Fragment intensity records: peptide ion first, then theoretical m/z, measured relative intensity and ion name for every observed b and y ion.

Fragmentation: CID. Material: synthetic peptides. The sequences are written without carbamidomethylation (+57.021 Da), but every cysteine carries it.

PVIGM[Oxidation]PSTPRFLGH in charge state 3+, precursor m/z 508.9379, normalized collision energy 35
    156.077 (2) <y(1)>
    197.128 (18) <b(2)>
    213.098 (2) <y(2)>
    310.213 (4) <b(3)>
    326.182 (1) <y(3)>
    363.706 (1) <y(6)²⁺>
    367.234 (1) <b(4)>
    414.230 (1) <y(7)²⁺>
    457.746 (1) <y(8)²⁺>
    473.251 (1) <y(4)>
    514.269 (1) <b(5)>
    526.781 (1) <b(10)²⁺>
    579.790 (8) <y(10)²⁺>
    600.316 (1) <b(11)²⁺>
    608.301 (23) <y(11)²⁺>
    611.322 (1) <b(6)>
    629.352 (1) <y(5)>
    656.858 (3) <b(12)²⁺>
    664.843 (100) <y(12)²⁺>
    685.368 (10) <b(13)²⁺>
    698.354 (1) <b(7)>
    714.377 (17) <y(13)²⁺>
    726.405 (6) <y(6)>
    799.402 (1) <b(8)>
    827.452 (2) <y(7)>
    896.455 (1) <b(9)>
    914.484 (1) <y(8)>
    1011.537 (11) <y(9)>
    1052.556 (1) <b(10)>
    1158.572 (1) <y(10)>
    1199.624 (1) <b(11)>
    1215.594 (1) <y(11)>

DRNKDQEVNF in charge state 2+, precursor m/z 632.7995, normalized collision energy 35
    272.135 (6) <b(2)>
    280.129 (29) <y(2)>
    315.154 (3) <b(5)²⁺>
    379.183 (9) <b(6)²⁺>
    379.198 (9) <y(3)>
    386.178 (6) <b(3)>
    440.214 (1) <y(7)²⁺>
    443.704 (13) <b(7)²⁺>
    493.239 (53) <b(8)²⁺>
    497.235 (4) <y(8)²⁺>
    508.240 (8) <y(4)>
    514.273 (37) <b(4)>
    550.260 (50) <b(9)²⁺>
    575.286 (100) <y(9)²⁺>
    629.300 (1) <b(5)>
    636.299 (1) <y(5)>
    751.326 (1) <y(6)>
    757.359 (19) <b(6)>
    879.421 (3) <y(7)>
    886.401 (31) <b(7)>
    985.470 (79) <b(8)>
    993.464 (4) <y(8)>
    1099.513 (1) <b(9)>
    1149.565 (1) <y(9)>

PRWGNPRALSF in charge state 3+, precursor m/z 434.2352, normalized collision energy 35
    166.086 (13) <y(1)>
    220.624 (1) <b(3)²⁺>
    249.135 (1) <b(4)²⁺>
    253.118 (13) <y(2)>
    254.161 (2) <b(2)>
    297.174 (1) <y(5)²⁺>
    306.156 (4) <b(5)²⁺>
    345.700 (4) <y(6)²⁺>
    354.682 (1) <b(6)²⁺>
    366.202 (1) <y(3)>
    402.722 (1) <y(7)²⁺>
    432.733 (1) <b(7)²⁺>
    437.239 (1) <y(4)>
    440.240 (1) <b(3)>
    468.252 (3) <b(8)²⁺>
    497.262 (1) <b(4)>
    524.272 (1) <y(9)²⁺>
    524.794 (42) <b(9)²⁺>
    568.310 (100) <b(10)²⁺>
    593.341 (1) <y(5)>
    602.323 (1) <y(10)²⁺>
    611.305 (2) <b(5)>
    690.393 (3) <y(6)>
    804.436 (1) <y(7)>

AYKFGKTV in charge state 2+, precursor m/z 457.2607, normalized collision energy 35
    219.134 (28) <y(2)>
    235.108 (20) <b(2)>
    255.639 (1) <b(4)²⁺>
    276.163 (1) <y(5)²⁺>
    284.150 (1) <b(5)²⁺>
    340.211 (75) <y(6)²⁺>
    347.229 (6) <y(3)>
    348.197 (5) <b(6)²⁺>
    363.203 (13) <b(3)>
    398.721 (79) <b(7)²⁺>
    404.250 (26) <y(4)>
    421.742 (34) <y(7)²⁺>
    510.271 (29) <b(4)>
    551.319 (100) <y(5)>
    567.293 (8) <b(5)>
    679.414 (94) <y(6)>
    695.388 (91) <b(6)>
    796.435 (6) <b(7)>
    842.477 (4) <y(7)>

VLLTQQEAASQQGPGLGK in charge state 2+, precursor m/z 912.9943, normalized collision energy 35
    317.218 (4) <y(3)>
    326.244 (1) <b(3)>
    427.292 (2) <b(4)>
    436.235 (2) <y(9)²⁺>
    471.293 (28) <y(5)>
    528.314 (62) <y(6)>
    555.350 (13) <b(5)>
    571.794 (1) <y(12)²⁺>
    656.373 (29) <y(7)>
    683.409 (15) <b(6)>
    699.852 (5) <y(14)²⁺>
    750.376 (25) <y(15)²⁺>
    784.431 (25) <y(8)>
    806.918 (23) <y(16)²⁺>
    812.451 (37) <b(7)>
    863.460 (6) <y(17)²⁺>
    871.463 (100) <y(9)>
    883.488 (40) <b(8)>
    942.500 (65) <y(10)>
    954.525 (51) <b(9)>
    1013.537 (45) <y(11)>
    1041.557 (19) <b(10)>
    1142.580 (39) <y(12)>
    1169.616 (24) <b(11)>
    1270.639 (24) <y(13)>
    1297.675 (56) <b(12)>
    1354.696 (29) <b(13)>
    1398.697 (14) <y(14)>
    1451.749 (1) <b(14)>
    1499.745 (4) <y(15)>
    1508.770 (8) <b(15)>
    1621.854 (52) <b(16)>
    1678.876 (4) <b(17)>

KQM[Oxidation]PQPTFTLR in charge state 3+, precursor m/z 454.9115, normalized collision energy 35
    129.084 (3) <b(2)²⁺>
    175.119 (3) <y(1)>
    195.129 (1) <y(3)²⁺>
    202.602 (1) <b(3)²⁺>
    251.128 (4) <b(4)²⁺>
    257.161 (3) <b(2)>
    268.663 (3) <y(4)²⁺>
    288.203 (3) <y(2)>
    315.157 (100) <b(5)²⁺>
    319.187 (1) <y(5)²⁺>
    363.684 (4) <b(6)²⁺>
    367.713 (60) <y(6)²⁺>
    389.251 (11) <y(3)>
    404.196 (31) <b(3)>
    414.208 (40) <b(7)²⁺>
    431.743 (3) <y(7)²⁺>
    480.269 (17) <y(8)²⁺>
    487.742 (5) <b(8)²⁺>
    501.249 (3) <b(4)>
    536.319 (31) <y(4)>
    538.266 (4) <b(9)²⁺>
    553.787 (6) <y(9)²⁺>
    617.816 (6) <y(10)²⁺>
    629.308 (47) <b(5)>
    637.367 (4) <y(5)>
    726.360 (1) <b(6)>
    734.420 (77) <y(6)>
    827.408 (1) <b(7)>
    959.531 (1) <y(8)>